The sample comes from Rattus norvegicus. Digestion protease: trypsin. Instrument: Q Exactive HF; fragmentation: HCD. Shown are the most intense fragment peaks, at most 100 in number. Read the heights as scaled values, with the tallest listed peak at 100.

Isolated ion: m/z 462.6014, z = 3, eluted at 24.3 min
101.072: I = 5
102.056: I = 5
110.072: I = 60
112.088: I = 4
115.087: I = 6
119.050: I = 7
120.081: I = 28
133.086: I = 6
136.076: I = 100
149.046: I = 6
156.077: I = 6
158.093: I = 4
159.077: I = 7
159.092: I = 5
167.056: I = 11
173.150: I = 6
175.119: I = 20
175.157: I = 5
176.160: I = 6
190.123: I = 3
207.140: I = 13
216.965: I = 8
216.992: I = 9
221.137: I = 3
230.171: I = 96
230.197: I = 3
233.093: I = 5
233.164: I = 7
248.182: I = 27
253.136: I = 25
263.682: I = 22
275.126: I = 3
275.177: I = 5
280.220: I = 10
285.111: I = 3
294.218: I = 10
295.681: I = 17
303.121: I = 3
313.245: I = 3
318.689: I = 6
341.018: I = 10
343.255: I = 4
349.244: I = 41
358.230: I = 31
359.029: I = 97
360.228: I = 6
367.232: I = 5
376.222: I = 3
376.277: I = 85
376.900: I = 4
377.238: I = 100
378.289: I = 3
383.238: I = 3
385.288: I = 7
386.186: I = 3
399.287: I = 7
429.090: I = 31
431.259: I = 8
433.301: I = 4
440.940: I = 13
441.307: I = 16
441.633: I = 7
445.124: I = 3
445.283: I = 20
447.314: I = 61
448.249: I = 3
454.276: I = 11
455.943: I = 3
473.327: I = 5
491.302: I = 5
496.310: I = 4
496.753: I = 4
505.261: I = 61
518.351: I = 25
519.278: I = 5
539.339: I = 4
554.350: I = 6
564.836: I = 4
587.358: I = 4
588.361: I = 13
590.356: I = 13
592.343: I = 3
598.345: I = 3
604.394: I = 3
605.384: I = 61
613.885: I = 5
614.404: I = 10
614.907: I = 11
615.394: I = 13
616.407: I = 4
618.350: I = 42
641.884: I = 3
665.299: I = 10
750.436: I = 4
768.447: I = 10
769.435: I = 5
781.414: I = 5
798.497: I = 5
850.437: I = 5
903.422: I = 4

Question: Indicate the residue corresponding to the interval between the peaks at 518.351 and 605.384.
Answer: Delta = 87.033; match: serine (S) (residue mass 87.032).

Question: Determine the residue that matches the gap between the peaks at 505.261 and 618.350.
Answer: For a gap of 113.089, the match is leucine or isoleucine (L/I), with residue mass 113.084.

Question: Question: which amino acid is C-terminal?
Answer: Residue: lysine (K).

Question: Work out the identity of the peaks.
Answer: {"376.277": "y1 +K(+229.16)", "447.314": "y2 +A", "518.351": "y3 +A", "605.384": "y4 +S", "768.447": "y5 +Y", "358.230": "b1 +(+229.16)-Q", "505.261": "b2 +M(+15.99)", "618.350": "b3 +I", "781.414": "b4 +Y", "588.361": "y4-17", "750.436": "y5-18", "554.350": "b3-64", "850.437": "b5-18", "590.356": "a3", "101.072": "imm(Q)", "136.076": "imm(Y)", "230.171": "cleaved tag"}

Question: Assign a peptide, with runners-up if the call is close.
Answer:
1. (+229.16)-QM(+15.99)IYSAAK(+229.16) 0.99

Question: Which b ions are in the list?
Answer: b1, b2, b3 and b4.

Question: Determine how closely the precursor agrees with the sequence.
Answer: Since the calculated m/z is 462.6003, the error works out to +2.4 ppm.

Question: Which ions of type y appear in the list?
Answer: y1, y2, y3, y4 and y5.

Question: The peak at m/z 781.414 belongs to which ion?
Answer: The peak at m/z 781.414 belongs to b4, i.e. the first 4 residues (QMIY), charge 1+.